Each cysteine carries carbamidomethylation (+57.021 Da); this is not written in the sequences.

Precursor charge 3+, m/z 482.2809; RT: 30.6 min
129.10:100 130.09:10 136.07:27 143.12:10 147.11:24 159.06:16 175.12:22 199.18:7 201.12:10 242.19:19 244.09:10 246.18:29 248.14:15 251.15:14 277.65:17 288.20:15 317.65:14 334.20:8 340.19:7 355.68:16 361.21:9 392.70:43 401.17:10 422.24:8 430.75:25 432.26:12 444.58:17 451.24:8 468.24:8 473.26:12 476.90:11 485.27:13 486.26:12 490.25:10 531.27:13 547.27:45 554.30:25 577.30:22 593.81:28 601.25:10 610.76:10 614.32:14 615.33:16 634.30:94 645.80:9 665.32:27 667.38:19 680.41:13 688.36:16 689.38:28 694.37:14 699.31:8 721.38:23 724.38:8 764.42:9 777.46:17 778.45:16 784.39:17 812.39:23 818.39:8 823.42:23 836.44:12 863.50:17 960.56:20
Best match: LKQDPPVIHELR
ID confidence: 99%
Runners-up: none
Calculated monoisotopic mass: 1443.8198 Da
Mass error: +0.7 ppm
Matched intensity: 21%
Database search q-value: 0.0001
Protein's organism: Homo sapiens
Order not shown by the fragments: Q3-D4, H9-E10
Explained peaks:
ion	m/z
y10-NH3++	593.81
y4	554.30
y1	175.12
y8	960.56
b2	242.19
y5	667.38
y4++	277.65
y11+++	444.58
y7	863.50
y2	288.20
b4	485.27
y7++	432.26
b4-NH3	468.24
y5++	334.20
b6++	340.19

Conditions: The sample was taken from Homo sapiens. The sample was digested using trypsin. Instrument and fragmentation method: Orbitrap Fusion Lumos, HCD.